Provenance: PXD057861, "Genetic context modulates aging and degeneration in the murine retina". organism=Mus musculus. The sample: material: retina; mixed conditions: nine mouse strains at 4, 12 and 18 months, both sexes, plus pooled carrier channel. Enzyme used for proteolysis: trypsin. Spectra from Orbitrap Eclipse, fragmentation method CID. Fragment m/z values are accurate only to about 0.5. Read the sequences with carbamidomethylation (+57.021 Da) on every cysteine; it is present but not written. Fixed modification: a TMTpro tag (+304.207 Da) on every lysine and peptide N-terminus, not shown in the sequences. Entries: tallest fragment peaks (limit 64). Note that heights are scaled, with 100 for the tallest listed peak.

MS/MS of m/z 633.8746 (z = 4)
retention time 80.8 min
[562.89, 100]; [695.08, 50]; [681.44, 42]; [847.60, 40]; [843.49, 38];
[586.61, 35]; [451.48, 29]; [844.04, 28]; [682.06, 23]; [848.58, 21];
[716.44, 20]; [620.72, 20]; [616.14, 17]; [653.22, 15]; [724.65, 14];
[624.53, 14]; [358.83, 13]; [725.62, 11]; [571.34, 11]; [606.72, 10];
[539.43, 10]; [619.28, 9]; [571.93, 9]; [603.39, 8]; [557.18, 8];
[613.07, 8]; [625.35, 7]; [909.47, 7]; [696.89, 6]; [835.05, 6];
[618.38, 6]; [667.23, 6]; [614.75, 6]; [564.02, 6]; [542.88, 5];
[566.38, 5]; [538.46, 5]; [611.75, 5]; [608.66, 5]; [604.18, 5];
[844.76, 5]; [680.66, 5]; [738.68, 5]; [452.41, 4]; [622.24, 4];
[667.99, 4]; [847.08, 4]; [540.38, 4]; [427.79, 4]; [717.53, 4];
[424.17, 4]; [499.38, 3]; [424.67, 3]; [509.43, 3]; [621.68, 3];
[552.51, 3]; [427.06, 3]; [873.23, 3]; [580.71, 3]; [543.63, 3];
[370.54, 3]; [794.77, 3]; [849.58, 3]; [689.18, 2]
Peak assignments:
  451.48 y1 +K
  571.34 y5 2+
  653.22 y6 2+ +Y
  681.44 y7 2+ +G
  843.49 y10 2+ +PNI
  562.89 y10 3+
  603.39 b3 +GQI
  716.44 b4 +L
  847.60 b5 +M
  586.61 b8 2+ +PNI
  724.65 y14 3+ or b11 2+
  452.41 y1 iso1
  717.53 b4 iso1
  848.58 b5 iso1
Peptide candidates: {"GQILMPNIGYGSNKK": "confident"}
Mods: only the fixed ones
Calculated mass: 2531.4715 Da
Matched intensity: 50%
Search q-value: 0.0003
Source protein: Large ribosomal subunit protein eL32 (Rpl32, P62911)
Protein positions: 51-65
Taxon: Mus musculus
Order taken from the database: G1-I3, P6-I8, G11-K14